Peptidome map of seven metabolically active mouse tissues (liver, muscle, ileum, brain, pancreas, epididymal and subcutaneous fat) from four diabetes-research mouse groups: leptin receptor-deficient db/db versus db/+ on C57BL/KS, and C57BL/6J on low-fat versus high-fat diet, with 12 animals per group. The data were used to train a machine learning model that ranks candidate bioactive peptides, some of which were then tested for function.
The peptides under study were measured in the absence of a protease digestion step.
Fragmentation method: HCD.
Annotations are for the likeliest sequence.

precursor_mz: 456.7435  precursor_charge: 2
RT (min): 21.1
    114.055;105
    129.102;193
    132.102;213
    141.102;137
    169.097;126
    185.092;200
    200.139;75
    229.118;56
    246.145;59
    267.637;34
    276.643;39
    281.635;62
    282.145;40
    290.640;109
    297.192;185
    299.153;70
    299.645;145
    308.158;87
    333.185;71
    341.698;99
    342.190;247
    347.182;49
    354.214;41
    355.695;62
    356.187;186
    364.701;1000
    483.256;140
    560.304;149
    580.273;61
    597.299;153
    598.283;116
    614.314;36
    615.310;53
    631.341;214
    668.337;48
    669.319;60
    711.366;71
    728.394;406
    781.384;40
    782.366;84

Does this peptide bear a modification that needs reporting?
Yes. To be listed: acetylation on the N-terminus.

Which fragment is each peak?
132.102,y1 +L
246.145,y2 +N
560.304,y5 +KGE
631.341,y6 +A
728.394,y7 +P
364.701,y7++
114.055,b1 +[+42.0106]-A
185.092,b2 +A
282.145,b3 +P
781.384,b8
229.118,y2-NH3
614.314,y6-NH3
711.366,y7-NH3
355.695,y7-H2O++
356.187,y7-NH3++
141.102,internal AP-CO
169.097,internal AP
200.139,internal AK
297.192,internal PAK
354.214,internal PAKG
483.256,internal PAKGE
597.299,internal PAKGEN

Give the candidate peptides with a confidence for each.
[+42.0106]-AAPAKGENL
Probability: 0.99
Other contenders: nothing close